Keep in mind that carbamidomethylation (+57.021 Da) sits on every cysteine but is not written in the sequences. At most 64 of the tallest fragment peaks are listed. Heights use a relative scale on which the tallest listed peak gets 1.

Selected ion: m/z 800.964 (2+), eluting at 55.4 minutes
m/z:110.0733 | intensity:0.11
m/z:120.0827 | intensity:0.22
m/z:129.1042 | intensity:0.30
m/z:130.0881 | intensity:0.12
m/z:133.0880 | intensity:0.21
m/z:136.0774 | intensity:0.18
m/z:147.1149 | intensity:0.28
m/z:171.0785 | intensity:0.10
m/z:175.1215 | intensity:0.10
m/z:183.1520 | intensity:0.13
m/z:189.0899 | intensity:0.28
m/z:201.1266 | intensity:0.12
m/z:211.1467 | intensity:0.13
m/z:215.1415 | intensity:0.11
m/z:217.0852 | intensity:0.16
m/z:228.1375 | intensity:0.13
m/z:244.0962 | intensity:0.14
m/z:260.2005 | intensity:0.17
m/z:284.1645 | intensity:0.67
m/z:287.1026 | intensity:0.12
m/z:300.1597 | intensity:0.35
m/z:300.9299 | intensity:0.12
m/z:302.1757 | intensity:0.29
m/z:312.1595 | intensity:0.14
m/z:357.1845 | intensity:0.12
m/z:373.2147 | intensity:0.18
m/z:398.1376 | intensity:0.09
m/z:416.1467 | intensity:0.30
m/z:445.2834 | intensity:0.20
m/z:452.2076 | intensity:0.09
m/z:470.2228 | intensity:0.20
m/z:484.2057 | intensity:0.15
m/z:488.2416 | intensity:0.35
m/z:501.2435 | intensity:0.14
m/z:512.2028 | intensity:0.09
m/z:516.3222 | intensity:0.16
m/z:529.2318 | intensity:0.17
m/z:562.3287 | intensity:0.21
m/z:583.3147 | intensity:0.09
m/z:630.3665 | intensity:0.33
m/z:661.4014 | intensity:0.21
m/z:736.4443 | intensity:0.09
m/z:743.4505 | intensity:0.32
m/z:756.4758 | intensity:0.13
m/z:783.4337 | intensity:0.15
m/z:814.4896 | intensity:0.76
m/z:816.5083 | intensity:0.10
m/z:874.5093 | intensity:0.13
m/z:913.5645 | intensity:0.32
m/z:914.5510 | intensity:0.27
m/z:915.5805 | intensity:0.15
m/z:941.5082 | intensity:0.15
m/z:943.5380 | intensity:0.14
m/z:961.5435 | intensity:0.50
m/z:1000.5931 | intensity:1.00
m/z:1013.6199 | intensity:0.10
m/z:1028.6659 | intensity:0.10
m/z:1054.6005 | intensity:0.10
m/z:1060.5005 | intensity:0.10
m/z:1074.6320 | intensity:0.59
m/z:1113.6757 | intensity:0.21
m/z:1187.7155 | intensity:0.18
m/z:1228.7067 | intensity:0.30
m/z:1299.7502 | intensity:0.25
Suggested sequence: STIADISVALNAGQIK
Conf.: 99%
Modified residues: none | Calculated monoisotopic mass: 1599.8832 Da | Intensity explained: 53% | Bonds covered: 13 of 15 | Protein: Enolase (eno, A0A1D2K5L8) | Observed mass: 1599.913 Da | Residues whose order the peaks leave open: S1-T2, G13-Q14
Ion assignments: 1000.5931 -> y10, 814.4896 -> y8, 284.1645 -> b3-18, 488.2416 -> b5, 300.1597 -> int. IAD, 630.3665 -> y6, 743.4505 -> y7, 913.5645 -> y9, 1228.7067 -> y12, 129.1042 -> y1-18, 302.1757 -> b3, 147.1149 -> y1, 189.0899 -> b2, 1299.7502 -> y13, 1113.6757 -> y11, 445.2834 -> y4, 373.2147 -> b4, 260.2005 -> y2, 516.3222 -> y5, 228.1375 -> int. LN, 201.1266 -> int. IS, 130.0881 -> y1-17, 215.1415 -> int. TI, 171.0785 -> b2-18, 583.3147 -> b6-18

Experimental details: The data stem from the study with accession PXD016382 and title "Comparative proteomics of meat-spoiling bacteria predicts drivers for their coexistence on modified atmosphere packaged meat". Experimental condition: material: bacterial cells; medium: meat simulation medium; time: exponential growth phase. Digestion protease: trypsin. Setup: Q Exactive HF-X, HCD.